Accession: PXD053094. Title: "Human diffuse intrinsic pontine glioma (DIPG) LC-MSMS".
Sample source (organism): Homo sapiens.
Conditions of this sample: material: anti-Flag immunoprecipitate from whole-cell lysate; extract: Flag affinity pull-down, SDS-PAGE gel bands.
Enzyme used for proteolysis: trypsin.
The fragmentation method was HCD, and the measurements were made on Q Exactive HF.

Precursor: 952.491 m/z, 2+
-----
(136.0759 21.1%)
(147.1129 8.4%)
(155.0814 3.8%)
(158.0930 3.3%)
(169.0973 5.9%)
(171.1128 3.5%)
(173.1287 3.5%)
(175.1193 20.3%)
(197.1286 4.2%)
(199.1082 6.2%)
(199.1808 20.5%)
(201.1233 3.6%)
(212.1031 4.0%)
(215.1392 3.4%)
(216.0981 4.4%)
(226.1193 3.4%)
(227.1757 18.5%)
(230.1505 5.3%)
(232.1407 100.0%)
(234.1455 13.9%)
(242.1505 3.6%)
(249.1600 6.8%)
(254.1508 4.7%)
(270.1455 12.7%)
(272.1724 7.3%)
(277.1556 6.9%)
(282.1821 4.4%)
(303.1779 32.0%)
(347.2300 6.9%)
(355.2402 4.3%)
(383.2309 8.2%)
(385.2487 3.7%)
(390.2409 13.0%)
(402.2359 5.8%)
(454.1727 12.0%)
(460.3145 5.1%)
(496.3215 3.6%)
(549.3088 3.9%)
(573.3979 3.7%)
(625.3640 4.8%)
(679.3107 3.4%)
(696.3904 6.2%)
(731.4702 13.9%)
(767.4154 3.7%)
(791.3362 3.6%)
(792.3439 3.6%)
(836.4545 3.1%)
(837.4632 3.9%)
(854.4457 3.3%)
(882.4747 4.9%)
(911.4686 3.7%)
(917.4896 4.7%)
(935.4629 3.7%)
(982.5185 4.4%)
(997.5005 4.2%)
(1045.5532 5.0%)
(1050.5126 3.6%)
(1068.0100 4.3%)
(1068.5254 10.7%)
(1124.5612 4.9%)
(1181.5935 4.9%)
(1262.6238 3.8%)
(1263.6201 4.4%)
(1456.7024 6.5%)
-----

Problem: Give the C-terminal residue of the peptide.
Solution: Residue: arginine (R).

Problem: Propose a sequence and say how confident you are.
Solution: TPAILEASAGAIQNLC[Trioxidation]AGR
ID confidence: high

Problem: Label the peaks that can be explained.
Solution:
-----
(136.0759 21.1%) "n/a"
(147.1129 8.4%) "n/a"
(155.0814 3.8%) "n/a"
(158.0930 3.3%) "y1-NH3"
(169.0973 5.9%) "int(PA)"
(171.1128 3.5%) "a2"
(173.1287 3.5%) "n/a"
(175.1193 20.3%) "y1"
(197.1286 4.2%) "n/a"
(199.1082 6.2%) "b2"
(199.1808 20.5%) "int(IL-CO)"
(201.1233 3.6%) "n/a"
(212.1031 4.0%) "n/a"
(215.1392 3.4%) "n/a"
(216.0981 4.4%) "int(SAG)"
(226.1193 3.4%) "n/a"
(227.1757 18.5%) "int(IL)"
(230.1505 5.3%) "n/a"
(232.1407 100.0%) "y2"
(234.1455 13.9%) "n/a"
(242.1505 3.6%) "a3"
(249.1600 6.8%) "n/a"
(254.1508 4.7%) "n/a"
(270.1455 12.7%) "b3"
(272.1724 7.3%) "n/a"
(277.1556 6.9%) "n/a"
(282.1821 4.4%) "int(PAI)"
(303.1779 32.0%) "y3"
(347.2300 6.9%) "n/a"
(355.2402 4.3%) "n/a"
(383.2309 8.2%) "b4"
(385.2487 3.7%) "n/a"
(390.2409 13.0%) "n/a"
(402.2359 5.8%) "n/a"
(454.1727 12.0%) "y4"
(460.3145 5.1%) "n/a"
(496.3215 3.6%) "b5"
(549.3088 3.9%) "n/a"
(573.3979 3.7%) "n/a"
(625.3640 4.8%) "b6"
(679.3107 3.4%) "n/a"
(696.3904 6.2%) "b7"
(731.4702 13.9%) "n/a"
(767.4154 3.7%) "n/a"
(791.3362 3.6%) "n/a"
(792.3439 3.6%) "y7-NH3"
(836.4545 3.1%) "b9-H2O"
(837.4632 3.9%) "n/a"
(854.4457 3.3%) "b9"
(882.4747 4.9%) "n/a"
(911.4686 3.7%) "b10"
(917.4896 4.7%) "n/a"
(935.4629 3.7%) "n/a"
(982.5185 4.4%) "b11"
(997.5005 4.2%) "n/a"
(1045.5532 5.0%) "n/a"
(1050.5126 3.6%) "y10"
(1068.0100 4.3%) "n/a"
(1068.5254 10.7%) "n/a"
(1124.5612 4.9%) "n/a"
(1181.5935 4.9%) "n/a"
(1262.6238 3.8%) "n/a"
(1263.6201 4.4%) "n/a"
(1456.7024 6.5%) "n/a"
-----